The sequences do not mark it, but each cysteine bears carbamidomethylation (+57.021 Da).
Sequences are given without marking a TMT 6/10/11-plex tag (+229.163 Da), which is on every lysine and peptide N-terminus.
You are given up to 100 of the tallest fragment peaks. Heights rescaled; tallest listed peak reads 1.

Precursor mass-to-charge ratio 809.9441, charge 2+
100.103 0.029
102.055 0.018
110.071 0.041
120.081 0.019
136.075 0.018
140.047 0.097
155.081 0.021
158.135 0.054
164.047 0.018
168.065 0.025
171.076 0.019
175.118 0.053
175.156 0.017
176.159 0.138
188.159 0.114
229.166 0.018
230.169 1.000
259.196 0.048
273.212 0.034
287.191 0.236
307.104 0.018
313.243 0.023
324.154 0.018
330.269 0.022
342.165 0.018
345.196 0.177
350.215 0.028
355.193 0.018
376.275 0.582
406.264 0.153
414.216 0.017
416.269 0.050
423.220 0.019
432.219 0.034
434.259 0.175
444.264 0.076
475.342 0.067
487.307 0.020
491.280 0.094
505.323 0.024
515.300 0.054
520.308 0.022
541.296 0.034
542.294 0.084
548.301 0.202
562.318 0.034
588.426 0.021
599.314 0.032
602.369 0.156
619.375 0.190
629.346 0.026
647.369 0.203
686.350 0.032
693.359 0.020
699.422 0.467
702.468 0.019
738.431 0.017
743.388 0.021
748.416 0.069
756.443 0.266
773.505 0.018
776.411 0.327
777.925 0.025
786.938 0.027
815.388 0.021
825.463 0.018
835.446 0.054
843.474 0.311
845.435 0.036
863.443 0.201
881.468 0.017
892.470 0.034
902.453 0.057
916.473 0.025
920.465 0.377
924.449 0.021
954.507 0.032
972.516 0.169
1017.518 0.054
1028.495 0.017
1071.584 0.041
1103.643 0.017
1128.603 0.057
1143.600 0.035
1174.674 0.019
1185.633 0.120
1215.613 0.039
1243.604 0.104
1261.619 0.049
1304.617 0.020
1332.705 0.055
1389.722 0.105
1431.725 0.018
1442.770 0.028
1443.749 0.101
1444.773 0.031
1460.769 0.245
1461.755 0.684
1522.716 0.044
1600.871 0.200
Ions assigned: y1 +K at 376.275, y3 +PE at 602.369, y4 +P at 699.422, y5 +G at 756.443, y6 +S at 843.474, y7 +E at 972.516, y8 +V at 1071.584, y9 +G at 1128.603, y10 +G at 1185.633, y11 +F at 1332.705, b1 +G at 287.191, b2 +F at 434.259, b3 +G at 491.280, b4 +G at 548.301, b5 +V at 647.369, b6 +E at 776.411, b7 +S at 863.443, b8 +G at 920.465, b9 +P at 1017.518, b11 +PE at 1243.604, y2-H2O at 487.307, y5-H2O at 738.431, y6-H2O at 825.463, y7-H2O at 954.507, b7-H2O at 845.435, b8-H2O at 902.453, a1 at 259.196, a2 at 406.264, a4 at 520.308, a5 at 619.375, a6 at 748.416, a7 at 835.446, a8 at 892.470, a11 at 1215.613, GP internal at 155.081, PPE internal at 324.154, immonium E at 102.055, immonium F at 120.081, whole tag at 230.169
Possible sequences: {"GFGGVESGPPEK": "99%"}
Calculated monoisotopic mass: 1617.8768 Da
Mass error: -2.0 ppm
Explained intensity: 64%
Backbone bonds with an ion: 10 of 11
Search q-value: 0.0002
From protein: Very long-chain specific acyl-CoA dehydrogenase, mitochondrial (NEMVEDRAFT_v1g226991, A7SA87)
Position in protein: 213-224
Taxon: Nematostella vectensis
Residues whose order the peaks leave open: P10-E11

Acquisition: Species sampled: Nematostella vectensis. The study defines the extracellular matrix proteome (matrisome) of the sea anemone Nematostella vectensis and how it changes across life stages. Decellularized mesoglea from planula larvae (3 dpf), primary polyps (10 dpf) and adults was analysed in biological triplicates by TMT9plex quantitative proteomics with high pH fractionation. Recorded for this sample: material: decellularized mesoglea (extracellular matrix). Proteolysis: trypsin. Acquisition was done on Q Exactive.